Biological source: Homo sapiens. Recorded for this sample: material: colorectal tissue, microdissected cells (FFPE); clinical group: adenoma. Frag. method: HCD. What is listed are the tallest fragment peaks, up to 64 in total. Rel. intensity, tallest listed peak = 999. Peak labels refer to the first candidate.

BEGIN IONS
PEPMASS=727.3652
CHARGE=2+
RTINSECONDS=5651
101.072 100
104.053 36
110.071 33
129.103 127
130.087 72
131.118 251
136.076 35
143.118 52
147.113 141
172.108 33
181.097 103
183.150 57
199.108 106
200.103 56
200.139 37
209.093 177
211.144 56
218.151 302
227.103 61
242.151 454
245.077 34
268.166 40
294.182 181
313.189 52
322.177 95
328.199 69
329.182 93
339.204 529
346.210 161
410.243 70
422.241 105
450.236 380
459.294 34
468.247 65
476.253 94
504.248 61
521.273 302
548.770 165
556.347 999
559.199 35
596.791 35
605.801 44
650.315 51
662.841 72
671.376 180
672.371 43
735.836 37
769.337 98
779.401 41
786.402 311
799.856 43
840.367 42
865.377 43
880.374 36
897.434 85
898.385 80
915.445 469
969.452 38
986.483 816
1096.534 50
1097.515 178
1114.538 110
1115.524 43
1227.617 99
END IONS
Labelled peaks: imm. Q (101.072) | y1-H2O (129.103) | y1-NH3 (130.087) | y1 (147.113) | internal-QA-CO (172.108) | internal-PL-CO (183.150) | a2 (199.108) | internal-QA (200.103) | y2-H2O (200.139) | b2-H2O (209.093) | internal-PL (211.144) | y2 (218.151) | b2 (227.103) | internal-LQ (242.151) | internal-ED (245.077) | internal-LQA (313.189) | b3-H2O (322.177) | y3-H2O (328.199) | y3-NH3 (329.182) | internal-PLQ (339.204) | y3 (346.210) | internal-PLQA (410.243) | b4-H2O (450.236) | y4 (459.294) | b4 (468.247) | b5-H2O (521.273) | y10-H2O²⁺ (548.770) | y5 (556.347) | y11-NH3²⁺ (605.801) | b6-H2O (650.315) | y12²⁺ (662.841) | y6 (671.376) | y7 (786.402) | b8-H2O (880.374) | y8-H2O (897.434) | b8 (898.385) | y8 (915.445) | y9-NH3 (969.452) | y9 (986.483) | y10-H2O (1096.534) | y10-NH3 (1097.515) | y10 (1114.538) | y11 (1227.617)
Potential peptides: {"EPLQAEDDPLQAK": 0.99}
Formula: C62H100N16O24; Mass error: +4.3 ppm; Intensity explained: 84%; Protein: Defensin-6 (DEFA6, Q01524); Protein positions: 20-32; Organism: Homo sapiens; Order not fixed by the main ion series: none